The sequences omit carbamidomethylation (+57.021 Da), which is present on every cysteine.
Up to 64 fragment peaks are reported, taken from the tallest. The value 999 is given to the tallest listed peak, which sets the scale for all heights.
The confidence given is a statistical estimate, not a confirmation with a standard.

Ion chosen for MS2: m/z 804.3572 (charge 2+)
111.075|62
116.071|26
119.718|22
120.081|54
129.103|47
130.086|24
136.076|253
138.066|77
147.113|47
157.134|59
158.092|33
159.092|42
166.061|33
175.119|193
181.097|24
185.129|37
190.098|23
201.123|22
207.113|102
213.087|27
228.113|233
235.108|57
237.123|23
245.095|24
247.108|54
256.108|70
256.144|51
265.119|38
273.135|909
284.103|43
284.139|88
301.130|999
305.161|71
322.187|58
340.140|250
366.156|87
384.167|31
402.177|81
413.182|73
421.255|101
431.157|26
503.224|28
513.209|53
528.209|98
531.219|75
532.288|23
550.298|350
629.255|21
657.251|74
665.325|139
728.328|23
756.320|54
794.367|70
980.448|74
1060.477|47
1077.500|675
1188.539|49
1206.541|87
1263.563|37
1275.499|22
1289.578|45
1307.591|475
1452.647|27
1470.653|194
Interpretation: HYTEPWEDEVFR (confidence 99%)
Mods: none
Chemical formula: C74H98N18O23
Precursor mass error: -3.3 ppm
Backbone bonds with an ion: 11 of 11
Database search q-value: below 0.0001
Observed mass: 1606.700 Da
Assignments: {"120.081": "F immonium", "136.076": "Y immonium", "158.092": "y1-17", "159.092": "W immonium", "175.119": "y1", "237.123": "internal YT-28", "247.108": "internal YT-18", "256.144": "internal PW-28", "265.119": "internal YT", "273.135": "a2", "284.139": "internal PW", "301.130": "b2", "305.161": "y2-17", "322.187": "y2", "384.167": "b3-18", "402.177": "b3", "413.182": "internal EPW", "421.255": "y3", "431.157": "internal WED", "503.224": "a4", "513.209": "b4-18", "528.209": "internal PWED", "531.219": "b4", "532.288": "y4-18", "550.298": "y4", "657.251": "internal PWEDE", "665.325": "y5", "756.320": "internal PWEDEV", "794.367": "y6", "980.448": "y7", "1060.477": "y8-17", "1077.500": "y8", "1188.539": "y9-18", "1206.541": "y9", "1289.578": "y10-18", "1307.591": "y10", "1452.647": "y11-18", "1470.653": "y11"}

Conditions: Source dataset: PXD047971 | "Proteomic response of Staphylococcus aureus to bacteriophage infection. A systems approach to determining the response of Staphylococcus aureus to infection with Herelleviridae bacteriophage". Organism: Staphylococcus aureus. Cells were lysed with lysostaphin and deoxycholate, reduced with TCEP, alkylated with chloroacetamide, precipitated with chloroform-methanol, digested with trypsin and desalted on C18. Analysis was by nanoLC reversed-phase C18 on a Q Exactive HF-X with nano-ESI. Recorded for this sample: strain: SA191REV (sequence type 239); material: cells; medium: LB. Enzyme used for proteolysis: trypsin.